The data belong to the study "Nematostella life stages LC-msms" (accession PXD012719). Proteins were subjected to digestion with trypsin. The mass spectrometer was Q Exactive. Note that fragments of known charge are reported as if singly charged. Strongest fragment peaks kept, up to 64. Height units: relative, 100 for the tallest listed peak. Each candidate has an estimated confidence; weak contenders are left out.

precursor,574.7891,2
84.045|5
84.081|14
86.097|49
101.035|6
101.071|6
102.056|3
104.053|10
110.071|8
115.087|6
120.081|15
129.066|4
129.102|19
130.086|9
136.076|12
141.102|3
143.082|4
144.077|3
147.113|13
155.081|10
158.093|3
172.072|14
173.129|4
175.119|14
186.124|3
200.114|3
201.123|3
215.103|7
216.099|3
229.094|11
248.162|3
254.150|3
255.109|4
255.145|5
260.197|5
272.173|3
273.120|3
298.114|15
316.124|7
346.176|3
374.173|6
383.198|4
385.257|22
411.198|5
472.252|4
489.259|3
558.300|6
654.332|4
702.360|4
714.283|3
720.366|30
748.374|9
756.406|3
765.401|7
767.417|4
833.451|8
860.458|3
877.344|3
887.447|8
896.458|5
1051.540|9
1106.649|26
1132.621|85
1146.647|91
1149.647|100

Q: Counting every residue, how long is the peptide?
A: Peptide length = 11 residues.

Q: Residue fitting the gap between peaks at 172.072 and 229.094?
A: Observed 57.022, residue mass 57.021, matched to glycine (G).

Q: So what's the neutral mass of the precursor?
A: 1147.564 Da, i.e. (m/z − 1.00728) × 2.

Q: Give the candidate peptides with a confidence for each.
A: [+43.0058]-GAGSIFTSHTK - 85%

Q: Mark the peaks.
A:
y1 147.11
y2 248.16
y4 472.25
y6 720.37
y7 833.45
y9++ 489.26
b1 101.04
b2 172.07
b3 229.09
b4 316.12
y1-H2O 129.10
y1-NH3 130.09
y6-H2O 702.36
b4-H2O 298.11
b5-H2O 411.20
a2 144.08
internal AGS 216.10
immonium K-NH3 84.08
immonium L/I 86.10
immonium H 110.07
immonium F 120.08

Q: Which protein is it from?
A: Large ribosomal subunit protein uL2 (NEMVEDRAFT_v1g234970, A7S5T9), residues 11 to 21.

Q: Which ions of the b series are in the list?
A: b1, b2, b3 and b4.